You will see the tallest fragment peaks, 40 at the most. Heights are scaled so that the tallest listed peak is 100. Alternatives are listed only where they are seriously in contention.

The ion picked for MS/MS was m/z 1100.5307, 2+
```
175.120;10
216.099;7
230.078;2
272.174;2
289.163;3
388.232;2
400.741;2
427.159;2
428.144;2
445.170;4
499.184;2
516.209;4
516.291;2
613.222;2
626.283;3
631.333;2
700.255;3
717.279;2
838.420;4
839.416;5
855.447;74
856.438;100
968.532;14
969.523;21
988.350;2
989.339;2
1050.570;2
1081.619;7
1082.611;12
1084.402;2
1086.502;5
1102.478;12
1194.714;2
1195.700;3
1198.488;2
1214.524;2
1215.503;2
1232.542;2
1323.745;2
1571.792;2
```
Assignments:
175.12,y1+
289.16,y2+
388.23,y3+
516.29,y4+
855.45,y7+
968.53,y8+
1081.62,y9+
1323.75,y11+
216.10,b2+
445.17,b4+
516.21,b5+
717.28,b7+
838.42,y7-NH3+
427.16,b4-H2O+
428.14,b4-NH3+
499.18,b5-NH3+
613.22,b6-NH3+
700.26,b7-NH3+
988.35,b9-H2O+
989.34,b9-NH3+
1214.52,b11-H2O+
1215.50,b11-NH3+
230.08,ND internal
839.42,y7-NH3+ 13C
Proposed peptides:
#1 NTNDANSC(cam)Q(deam)IIIPQNQVNR: 98%
Elemental formula: C88H146N30O34S
Calculated monoisotopic mass: 2199.0338 Da
Mass error: +5.9 ppm
Bonds covered: 12 of 18
Observed mass: 2199.047 Da

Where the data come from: The sample under study is from Homo sapiens. Experimental condition: method: Q Exactive, LC-MS/MS. Proteolysis was carried out with trypsin. Tandem mass spectra were obtained by HCD.